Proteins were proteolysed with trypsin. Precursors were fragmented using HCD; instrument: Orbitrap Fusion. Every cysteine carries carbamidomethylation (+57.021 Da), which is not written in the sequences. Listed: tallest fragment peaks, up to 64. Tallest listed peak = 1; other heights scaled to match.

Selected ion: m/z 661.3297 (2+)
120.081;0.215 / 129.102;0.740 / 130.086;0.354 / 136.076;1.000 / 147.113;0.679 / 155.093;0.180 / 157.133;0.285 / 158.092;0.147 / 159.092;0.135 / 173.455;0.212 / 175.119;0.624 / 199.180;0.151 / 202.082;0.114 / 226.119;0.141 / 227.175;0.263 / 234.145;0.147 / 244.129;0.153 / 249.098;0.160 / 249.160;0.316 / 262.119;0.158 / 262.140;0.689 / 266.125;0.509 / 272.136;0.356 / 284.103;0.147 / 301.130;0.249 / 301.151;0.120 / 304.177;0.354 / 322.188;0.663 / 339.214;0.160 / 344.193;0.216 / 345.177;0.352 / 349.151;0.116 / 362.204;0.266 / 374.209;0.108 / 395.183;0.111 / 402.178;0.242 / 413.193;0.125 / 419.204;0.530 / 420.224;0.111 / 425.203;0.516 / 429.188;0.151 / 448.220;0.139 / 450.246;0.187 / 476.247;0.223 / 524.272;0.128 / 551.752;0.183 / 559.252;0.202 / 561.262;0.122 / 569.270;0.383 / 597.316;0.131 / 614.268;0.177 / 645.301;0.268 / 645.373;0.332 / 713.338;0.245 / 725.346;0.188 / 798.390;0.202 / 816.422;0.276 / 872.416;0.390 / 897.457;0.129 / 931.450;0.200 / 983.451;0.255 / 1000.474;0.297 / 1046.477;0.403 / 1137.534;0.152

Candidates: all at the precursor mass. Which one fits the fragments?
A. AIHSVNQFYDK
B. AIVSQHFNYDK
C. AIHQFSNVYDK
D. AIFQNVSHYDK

Choice C, AIHQFSNVYDK.

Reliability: 99%
Peak labels: {"F immonium": 120.081, "y(1)-18": 129.102, "y(1)-17": 130.086, "Y immonium": 136.076, "y(1)": 147.113, "a(2)": 157.133, "SN internal": 202.082, "y(2)-18": 244.129, "y(2)": 262.140, "HQ internal": 266.125, "SNV internal": 301.151, "b(3)-18": 304.177, "b(3)": 322.188, "FSN internal": 349.151, "HQF internal": 413.193, "y(3)": 425.203, "FSNV internal": 448.220, "b(4)": 450.246, "y(4)": 524.272, "y(9)^2": 569.270, "b(5)": 597.316, "y(6)": 725.346, "b(7)": 798.390, "y(7)": 872.416, "b(8)": 897.457, "y(8)-17": 983.451, "y(8)": 1000.474, "y(9)": 1137.534}